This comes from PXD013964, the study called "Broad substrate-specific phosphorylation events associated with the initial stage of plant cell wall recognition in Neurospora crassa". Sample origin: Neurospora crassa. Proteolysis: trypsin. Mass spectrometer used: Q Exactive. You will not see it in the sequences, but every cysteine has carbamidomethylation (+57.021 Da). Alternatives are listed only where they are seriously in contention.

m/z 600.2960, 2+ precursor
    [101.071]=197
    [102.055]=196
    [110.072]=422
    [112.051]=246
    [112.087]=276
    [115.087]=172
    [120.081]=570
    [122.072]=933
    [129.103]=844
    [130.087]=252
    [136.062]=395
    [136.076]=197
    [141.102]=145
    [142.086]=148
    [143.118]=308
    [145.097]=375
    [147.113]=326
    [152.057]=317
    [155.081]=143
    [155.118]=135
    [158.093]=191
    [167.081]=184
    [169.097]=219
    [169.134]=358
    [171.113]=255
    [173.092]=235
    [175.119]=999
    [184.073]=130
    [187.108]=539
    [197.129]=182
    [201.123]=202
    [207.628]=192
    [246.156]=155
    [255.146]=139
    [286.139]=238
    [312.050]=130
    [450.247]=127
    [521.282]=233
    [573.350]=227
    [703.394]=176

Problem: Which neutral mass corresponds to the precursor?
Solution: In daltons, 1198.577, from (m/z − 1.00728) × 2.

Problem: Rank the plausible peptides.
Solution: VADLS(+79.97)LAAFGR
P(correct): 99%

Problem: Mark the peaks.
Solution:
175.119 → y1
450.247 → y4
521.282 → y5
171.113 → b2
286.139 → b3
158.093 → y1-NH3
703.394 → y7-H3PO4
143.118 → a2
112.087 → immonium R-NH3
120.081 → immonium F

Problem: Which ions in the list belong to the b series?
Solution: b2 and b3.

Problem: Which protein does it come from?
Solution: Adenosylhomocysteinase (cys-18, V5INR2), residues 10 to 20.

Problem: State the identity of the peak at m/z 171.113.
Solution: m/z 171.113, ion b2, the first 2 residues (VA), charge 1+.

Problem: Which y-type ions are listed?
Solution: y1, y4 and y5.